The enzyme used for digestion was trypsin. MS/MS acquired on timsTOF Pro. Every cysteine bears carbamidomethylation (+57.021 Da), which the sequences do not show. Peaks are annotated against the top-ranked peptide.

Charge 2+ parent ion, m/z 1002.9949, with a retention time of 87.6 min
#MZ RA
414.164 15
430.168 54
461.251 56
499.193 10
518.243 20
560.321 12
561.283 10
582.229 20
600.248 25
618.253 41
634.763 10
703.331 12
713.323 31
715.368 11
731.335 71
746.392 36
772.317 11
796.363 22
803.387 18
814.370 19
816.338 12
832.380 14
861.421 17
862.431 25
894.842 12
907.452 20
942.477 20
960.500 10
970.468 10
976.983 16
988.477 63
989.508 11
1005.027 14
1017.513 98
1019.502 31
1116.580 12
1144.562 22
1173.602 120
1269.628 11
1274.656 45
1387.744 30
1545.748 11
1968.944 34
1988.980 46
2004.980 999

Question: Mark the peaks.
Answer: 2004.980 parent | 1173.602 y_10 | 1017.513 y_8 | 731.335 b_7 | 988.477 b_10 | 461.251 y_3 | 430.168 b_4 | 1274.656 y_11 | 618.253 b_6 | 746.392 y_5 | 713.323 b_7-H2O | 1387.744 y_12 | 600.248 b_6-H2O | 1144.562 b_12 | 942.477 y_7-H2O | 814.370 b_8-H2O | 861.421 y_6 | 832.380 b_8 | 1116.580 y_9 | 560.321 y_4 | 499.193 b_5-H2O | 960.500 y_7 | 970.468 b_10-H2O

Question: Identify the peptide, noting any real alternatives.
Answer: WGADSTITGVGVDWVQWK
Estimated probability: 0.99

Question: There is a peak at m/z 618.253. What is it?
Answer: Assignment for m/z 618.253: b_6, i.e. the first 6 residues (WGADST), charge 1+.